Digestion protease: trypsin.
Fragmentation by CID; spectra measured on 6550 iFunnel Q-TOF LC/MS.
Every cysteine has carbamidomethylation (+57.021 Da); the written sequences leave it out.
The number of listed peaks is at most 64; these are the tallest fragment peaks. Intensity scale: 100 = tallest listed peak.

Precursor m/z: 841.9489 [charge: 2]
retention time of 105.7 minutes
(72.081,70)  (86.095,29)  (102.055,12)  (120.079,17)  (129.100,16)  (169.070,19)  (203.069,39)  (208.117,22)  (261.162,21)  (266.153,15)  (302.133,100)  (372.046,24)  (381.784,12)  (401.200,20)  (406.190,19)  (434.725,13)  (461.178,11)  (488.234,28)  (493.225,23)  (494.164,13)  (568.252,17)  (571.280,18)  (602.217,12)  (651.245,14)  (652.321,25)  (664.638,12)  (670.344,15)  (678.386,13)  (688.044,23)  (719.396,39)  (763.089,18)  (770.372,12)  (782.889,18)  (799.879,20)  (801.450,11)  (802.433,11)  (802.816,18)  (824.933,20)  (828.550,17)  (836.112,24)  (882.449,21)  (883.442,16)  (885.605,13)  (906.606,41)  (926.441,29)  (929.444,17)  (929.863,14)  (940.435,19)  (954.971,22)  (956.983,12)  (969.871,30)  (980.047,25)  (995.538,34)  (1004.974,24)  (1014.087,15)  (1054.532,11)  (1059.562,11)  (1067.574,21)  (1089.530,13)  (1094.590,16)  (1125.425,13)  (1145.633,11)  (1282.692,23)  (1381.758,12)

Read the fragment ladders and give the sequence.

Taking the precursor at m/z 841.9489 with its charge of 2+, we get a neutral mass of 1681.883 Da.

Take water plus a proton (19.018) as the start and read the y series from the C-terminus:
y ion 406.190: +387.172 = an unread stretch
y ion 493.225: +87.035 = S
y ion 719.396: +226.171 = a gap consistent with L/I + L/I
y ion 882.449: +163.053 = Y
y ion 995.538: +113.089 = L/I
y ion 1094.590: +99.052 = V
y ion 1381.758: +287.168 = an unread stretch
From the last y ion to the intact peptide (MH+): 301.13 = an unread stretch

b series, reading in from the N-terminus, initial value a proton (1.007):
b2 203.069: +202.062 = a gap that could be A + M, or D + S
b3 302.133: +99.064 = V
b4 401.200: +99.067 = V
b5 488.234: +87.034 = S
b ion 801.450: +313.216 = an unread stretch

Between the cleavages of b 488.234 and y 1094.590, by the precursor mass: 101.07 = T

That gives (202.062 Da)VVSTVLY(226.171 Da)S(387.172 Da); these steps do not settle the rest. Any L could be I.

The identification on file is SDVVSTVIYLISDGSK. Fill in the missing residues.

- SD: calculated 202.059, observed 202.062
- LI: calculated 226.168, observed 226.171
- DGSK: calculated 387.175, observed 387.172
Peptide mass: 1681.877 Da (calculated).

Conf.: firm
Identified fragments:
| m/z | ion |
|---|---|
| 72.08 | V immonium |
| 86.10 | L/I immonium |
| 203.07 | b2 |
| 302.13 | b3 |
| 401.20 | b4 |
| 406.19 | y4 |
| 488.23 | b5 |
| 493.23 | y5 |
| 571.28 | b6-H2O |
| 670.34 | b7-H2O |
| 719.40 | y7 |
| 801.45 | b8 |
| 882.45 | y8 |
| 995.54 | y9 |
| 1059.56 | b10-H2O |
| 1094.59 | y10 |
| 1282.69 | y12 |
| 1381.76 | y13 |